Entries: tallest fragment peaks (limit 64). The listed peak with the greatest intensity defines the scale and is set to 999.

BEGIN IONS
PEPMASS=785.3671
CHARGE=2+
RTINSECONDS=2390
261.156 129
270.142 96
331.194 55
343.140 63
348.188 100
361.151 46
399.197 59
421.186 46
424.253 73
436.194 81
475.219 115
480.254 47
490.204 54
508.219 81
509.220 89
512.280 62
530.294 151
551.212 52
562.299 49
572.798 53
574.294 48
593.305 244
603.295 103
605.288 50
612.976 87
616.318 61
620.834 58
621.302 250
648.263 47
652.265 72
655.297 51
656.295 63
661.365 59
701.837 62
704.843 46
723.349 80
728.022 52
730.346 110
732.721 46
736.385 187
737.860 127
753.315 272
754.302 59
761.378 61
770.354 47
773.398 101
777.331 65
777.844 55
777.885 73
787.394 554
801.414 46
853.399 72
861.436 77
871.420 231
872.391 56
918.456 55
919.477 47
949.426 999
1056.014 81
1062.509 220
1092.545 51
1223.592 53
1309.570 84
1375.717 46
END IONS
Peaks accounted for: {"436.194": "y3 +TC(+57.02)R", "551.212": "y4 +D", "652.265": "y5 +T", "753.315": "y6 +T", "949.426": "y8 +PV", "475.219": "y8++", "1062.509": "y9 +L", "1309.570": "y11 +SC(+57.02)", "655.297": "y11++", "261.156": "b2 +FL", "348.188": "b3 +S", "508.219": "b4 +C(+57.02)", "621.302": "b5 +L", "918.456": "b8 +PVT", "490.204": "b4-H2O", "603.295": "b5-H2O", "593.305": "a5", "343.140": "int. LSC(+57.02)-H2O", "361.151": "int. LSC(+57.02)"}
Proposed sequence: FLSC(+57.02)LPVTTDTC(+57.02)R
How sure: 99%
Lower-ranked matches: -
Mods: carbamidomethylation on C4 and carbamidomethylation on C12
Monoisotopic mass: 1568.7327 Da
Mass error: -8.3 ppm
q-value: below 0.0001
Residues whose order the peaks leave open: F1-L2, P6-V7, T11-R13

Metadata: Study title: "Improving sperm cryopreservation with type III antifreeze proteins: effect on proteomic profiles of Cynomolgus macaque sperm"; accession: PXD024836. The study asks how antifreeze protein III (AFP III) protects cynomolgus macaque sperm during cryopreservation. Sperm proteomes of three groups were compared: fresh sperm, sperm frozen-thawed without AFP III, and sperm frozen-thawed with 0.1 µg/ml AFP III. Recorded for this sample: organism: Macaca fascicularis; material: sperm. Protease for the digest: trypsin. Data acquired on timsTOF Pro.